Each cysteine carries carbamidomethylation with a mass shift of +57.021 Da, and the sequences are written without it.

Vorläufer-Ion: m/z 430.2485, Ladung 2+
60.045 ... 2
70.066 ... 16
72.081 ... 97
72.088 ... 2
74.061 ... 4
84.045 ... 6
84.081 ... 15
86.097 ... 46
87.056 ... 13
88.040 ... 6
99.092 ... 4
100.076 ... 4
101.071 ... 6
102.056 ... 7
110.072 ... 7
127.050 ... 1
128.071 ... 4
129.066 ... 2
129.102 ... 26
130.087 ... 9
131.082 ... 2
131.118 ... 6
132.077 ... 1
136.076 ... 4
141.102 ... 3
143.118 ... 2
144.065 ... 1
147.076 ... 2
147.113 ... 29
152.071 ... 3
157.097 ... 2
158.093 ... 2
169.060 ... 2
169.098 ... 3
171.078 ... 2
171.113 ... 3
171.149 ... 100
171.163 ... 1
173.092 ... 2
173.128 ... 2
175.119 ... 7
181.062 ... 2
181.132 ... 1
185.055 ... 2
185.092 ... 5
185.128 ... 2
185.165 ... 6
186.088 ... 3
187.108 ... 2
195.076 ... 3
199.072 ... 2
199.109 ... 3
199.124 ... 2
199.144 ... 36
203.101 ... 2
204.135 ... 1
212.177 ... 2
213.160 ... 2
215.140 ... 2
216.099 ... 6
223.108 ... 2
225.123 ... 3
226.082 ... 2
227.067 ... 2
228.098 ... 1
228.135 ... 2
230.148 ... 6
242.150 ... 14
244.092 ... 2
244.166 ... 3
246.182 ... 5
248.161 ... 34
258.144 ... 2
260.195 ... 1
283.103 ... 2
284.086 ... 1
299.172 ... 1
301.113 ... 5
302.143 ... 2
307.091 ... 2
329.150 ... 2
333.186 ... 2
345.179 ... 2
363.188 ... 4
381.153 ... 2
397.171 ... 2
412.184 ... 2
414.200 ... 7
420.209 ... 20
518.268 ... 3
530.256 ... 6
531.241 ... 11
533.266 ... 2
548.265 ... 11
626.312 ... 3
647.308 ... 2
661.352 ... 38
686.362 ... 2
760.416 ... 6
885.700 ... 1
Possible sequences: {"VVLQGDTK": 0.99}
Modified residues: none; Chemical formula: C37H66N10O13; Cleavages seen: 7 of 7; Precursor neutral mass: 858.482 Da; Order not fixed by the main ion series: none
Ion assignments:
  147.113 y1
  248.161 y2
  363.188 y3
  420.209 y4
  548.265 y5
  661.352 y6
  760.416 y7
  199.144 b2
  129.102 y1-H2O
  130.087 y1-NH3
  230.148 y2-H2O
  345.179 y3-H2O
  530.256 y5-H2O
  531.241 y5-NH3
  181.132 b2-H2O
  171.149 a2
  158.093 QG-CO internal
  185.165 VL-CO internal
  186.088 QG internal
  213.160 VL internal
  242.150 LQ internal
  299.172 LQG internal
  301.113 QGD internal
  414.200 LQGD internal
  72.081 immonium V
  74.061 immonium T
  84.045 immonium Q-NH3
  84.081 immonium K-NH3
  86.097 immonium L/I
  88.040 immonium D
  101.071 immonium Q

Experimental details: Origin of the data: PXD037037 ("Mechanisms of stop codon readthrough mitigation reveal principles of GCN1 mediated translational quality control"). Species listed for the study: Caenorhabditis elegans and Homo sapiens. Proteins were cut into peptides with trypsin. The peptide ions were fragmented by HCD; the mass spectrometer was Q Exactive HF.